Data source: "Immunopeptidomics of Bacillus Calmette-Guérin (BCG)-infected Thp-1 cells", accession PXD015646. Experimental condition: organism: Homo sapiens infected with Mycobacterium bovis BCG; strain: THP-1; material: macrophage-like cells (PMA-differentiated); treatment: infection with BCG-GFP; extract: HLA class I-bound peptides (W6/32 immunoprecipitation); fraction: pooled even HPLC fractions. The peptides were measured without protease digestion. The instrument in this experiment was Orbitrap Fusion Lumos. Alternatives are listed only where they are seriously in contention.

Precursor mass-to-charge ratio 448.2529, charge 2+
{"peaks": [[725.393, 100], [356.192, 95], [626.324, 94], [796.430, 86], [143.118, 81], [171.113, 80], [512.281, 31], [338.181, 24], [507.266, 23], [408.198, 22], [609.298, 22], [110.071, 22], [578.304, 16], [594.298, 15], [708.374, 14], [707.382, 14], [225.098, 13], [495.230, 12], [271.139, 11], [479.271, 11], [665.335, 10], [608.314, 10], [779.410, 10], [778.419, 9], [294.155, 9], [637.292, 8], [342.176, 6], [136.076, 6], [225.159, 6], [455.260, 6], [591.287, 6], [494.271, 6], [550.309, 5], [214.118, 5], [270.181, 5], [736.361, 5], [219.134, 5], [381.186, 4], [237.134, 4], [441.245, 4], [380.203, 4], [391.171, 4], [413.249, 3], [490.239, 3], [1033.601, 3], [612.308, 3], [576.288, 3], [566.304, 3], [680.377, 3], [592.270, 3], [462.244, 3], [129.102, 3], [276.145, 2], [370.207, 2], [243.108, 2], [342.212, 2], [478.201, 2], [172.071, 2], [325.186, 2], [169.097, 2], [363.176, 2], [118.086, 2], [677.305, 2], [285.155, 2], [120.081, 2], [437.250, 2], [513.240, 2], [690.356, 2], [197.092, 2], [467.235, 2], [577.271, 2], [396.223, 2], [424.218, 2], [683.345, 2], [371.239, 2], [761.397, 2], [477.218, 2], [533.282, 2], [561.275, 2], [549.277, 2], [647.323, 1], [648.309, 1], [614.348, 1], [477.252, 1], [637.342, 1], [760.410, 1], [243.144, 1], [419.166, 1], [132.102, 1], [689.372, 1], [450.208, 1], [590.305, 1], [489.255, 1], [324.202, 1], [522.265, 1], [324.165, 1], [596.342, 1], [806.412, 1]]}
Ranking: {"VAVNGVHSL": "99%"}
Modifications: none; Elemental formula: C39H66N12O12; Monoisotopic mass: 894.4923 Da; Error: -1.2 ppm; Cleavages seen: 8 of 8; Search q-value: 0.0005
Identified fragments:
- 132.102: y1
- 219.134: y2
- 356.192: y3
- 455.260: y4
- 512.281: y5
- 626.324: y6
- 725.393: y7
- 796.430: y8
- 171.113: b2
- 270.181: b3
- 441.245: b5
- 338.181: y3-H2O
- 437.250: y4-H2O
- 494.271: y5-H2O
- 608.314: y6-H2O
- 609.298: y6-NH3
- 707.382: y7-H2O
- 778.419: y8-H2O
- 779.410: y8-NH3
- 424.218: b5-NH3
- 143.118: a2
- 413.249: a5
- 172.071: int(NG)
- 214.118: int(VN)
- 225.098: int(HS)
- 237.134: int(VH)
- 271.139: int(VNG)
- 285.155: int(AVN)
- 294.155: int(GVH)
- 324.165: int(VHS)
- 342.176: int(AVNG)
- 370.207: int(VNGV)
- 381.186: int(GVHS)
- 408.198: int(NGVH)
- 110.071: immonium H